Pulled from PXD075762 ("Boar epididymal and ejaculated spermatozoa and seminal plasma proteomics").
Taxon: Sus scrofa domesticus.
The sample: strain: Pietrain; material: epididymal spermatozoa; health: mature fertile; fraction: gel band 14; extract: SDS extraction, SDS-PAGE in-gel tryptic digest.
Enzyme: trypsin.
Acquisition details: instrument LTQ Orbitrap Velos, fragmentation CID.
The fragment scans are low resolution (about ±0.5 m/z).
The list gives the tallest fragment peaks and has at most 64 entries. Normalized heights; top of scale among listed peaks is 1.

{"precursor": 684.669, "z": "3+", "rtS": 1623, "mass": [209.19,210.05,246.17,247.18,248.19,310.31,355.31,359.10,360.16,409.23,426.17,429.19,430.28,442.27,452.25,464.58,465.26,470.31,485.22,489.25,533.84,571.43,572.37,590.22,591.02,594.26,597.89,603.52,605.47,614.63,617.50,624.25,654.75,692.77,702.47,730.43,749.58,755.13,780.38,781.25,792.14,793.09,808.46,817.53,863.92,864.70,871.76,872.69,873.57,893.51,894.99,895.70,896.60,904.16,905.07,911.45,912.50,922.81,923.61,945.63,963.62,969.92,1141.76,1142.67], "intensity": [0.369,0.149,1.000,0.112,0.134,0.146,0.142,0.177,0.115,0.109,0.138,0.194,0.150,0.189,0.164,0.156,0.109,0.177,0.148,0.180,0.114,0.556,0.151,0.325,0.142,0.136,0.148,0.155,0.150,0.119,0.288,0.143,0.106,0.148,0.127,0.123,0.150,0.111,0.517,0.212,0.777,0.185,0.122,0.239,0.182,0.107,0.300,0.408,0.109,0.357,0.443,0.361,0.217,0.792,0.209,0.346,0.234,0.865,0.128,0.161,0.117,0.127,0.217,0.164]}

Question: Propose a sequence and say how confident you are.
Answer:
#1 AHTC[Carbamidomethyl]PQTDPVQSLKQDAR (prob. 0.99)

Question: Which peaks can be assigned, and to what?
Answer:
209.19: b2
246.17: y2
310.31: b3
442.27: a4
452.25: b4-H2O
470.31: b4
489.25: y4
571.43: y10++
617.50: y5
730.43: y6
792.14: y14++
817.53: y7
871.76: y15++
893.51: b8-H2O
894.99: b16-H2O++
904.16: b16++
911.45: b8
912.50: b8 isotope
922.81: y16++
945.63: y8
1141.76: y10
1142.67: y10 isotope